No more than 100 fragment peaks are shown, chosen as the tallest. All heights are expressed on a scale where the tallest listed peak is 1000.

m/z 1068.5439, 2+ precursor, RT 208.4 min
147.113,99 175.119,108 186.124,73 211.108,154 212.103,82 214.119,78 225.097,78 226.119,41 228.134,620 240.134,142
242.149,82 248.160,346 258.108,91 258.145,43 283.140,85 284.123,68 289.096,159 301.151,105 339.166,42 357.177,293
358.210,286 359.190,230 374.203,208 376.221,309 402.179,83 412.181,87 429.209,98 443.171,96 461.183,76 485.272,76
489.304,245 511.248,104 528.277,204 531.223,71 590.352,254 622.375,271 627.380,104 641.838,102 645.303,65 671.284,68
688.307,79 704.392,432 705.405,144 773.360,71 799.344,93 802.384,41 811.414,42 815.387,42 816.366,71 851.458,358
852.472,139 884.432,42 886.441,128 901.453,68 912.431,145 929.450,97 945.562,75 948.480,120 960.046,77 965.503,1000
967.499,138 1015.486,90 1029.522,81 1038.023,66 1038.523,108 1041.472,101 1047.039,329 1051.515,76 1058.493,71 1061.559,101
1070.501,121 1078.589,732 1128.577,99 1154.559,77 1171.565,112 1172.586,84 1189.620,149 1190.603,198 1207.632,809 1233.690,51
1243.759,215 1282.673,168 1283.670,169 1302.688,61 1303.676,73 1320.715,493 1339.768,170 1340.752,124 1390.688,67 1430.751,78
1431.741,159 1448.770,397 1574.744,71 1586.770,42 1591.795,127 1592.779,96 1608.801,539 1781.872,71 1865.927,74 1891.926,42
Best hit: VQEK[+43.0058]C[+57.0215]QLEINFNTLQTK, firm
Modifications: carbamylation on K4 and carbamidomethylation on C5
Molecular formula: C91H150N26O31S
Error: +2.4 ppm
Cleavages seen: 15 of 16
Neutral mass: 2135.073 Da
Order taken from the database: V1-Q2
Peak assignments:
965.503 → y(8)
1207.632 → y(10)
1078.589 → y(9)
228.134 → b(2)
1608.801 → y(13)
1320.715 → y(11)
704.392 → y(6)
1448.770 → y(12)
851.458 → y(7)
248.160 → y(2)
376.221 → y(3)
357.177 → b(3)
358.210 → y(3)-H2O
590.352 → y(5)
489.304 → y(4)
359.190 → y(3)-NH3
528.277 → b(4)
1190.603 → y(10)-NH3
289.096 → internal-C[+57.0215]Q
1431.741 → y(12)-NH3
211.108 → b(2)-NH3
1189.620 → y(10)-H2O
912.431 → b(7)-NH3
948.480 → y(8)-NH3
301.151 → internal-EK[+43.0058]
511.248 → b(4)-NH3
1061.559 → y(9)-NH3
1041.472 → b(8)-NH3
147.113 → y(1)
429.209 → internal-QEK[+43.0058]
929.450 → b(7)
443.171 → internal-EK[+43.0058]C[+57.0215]-H2O
799.344 → b(6)-NH3
258.108 → internal-QE
283.140 → internal-EK[+43.0058]-H2O
402.179 → internal-C[+57.0215]QL
242.149 → internal-QL
688.307 → b(5)
1430.751 → y(12)-H2O
1154.559 → b(9)-NH3
461.183 → internal-EK[+43.0058]C[+57.0215]
531.223 → internal-C[+57.0215]QLE
1058.493 → b(8)
816.366 → b(6)
901.453 → a(7)
671.284 → b(5)-NH3
339.166 → b(3)-H2O
1891.926 → y(15)-NH3
815.387 → b(13)-H2O(2+)

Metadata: The sample analysed here came from Homo sapiens. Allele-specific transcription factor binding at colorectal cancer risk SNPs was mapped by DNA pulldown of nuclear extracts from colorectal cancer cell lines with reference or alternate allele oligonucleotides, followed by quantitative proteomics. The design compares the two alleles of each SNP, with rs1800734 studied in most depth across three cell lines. The sample: strain: LoVo. Enzymatic digestion was performed using trypsin. Spectra were acquired by HCD fragmentation.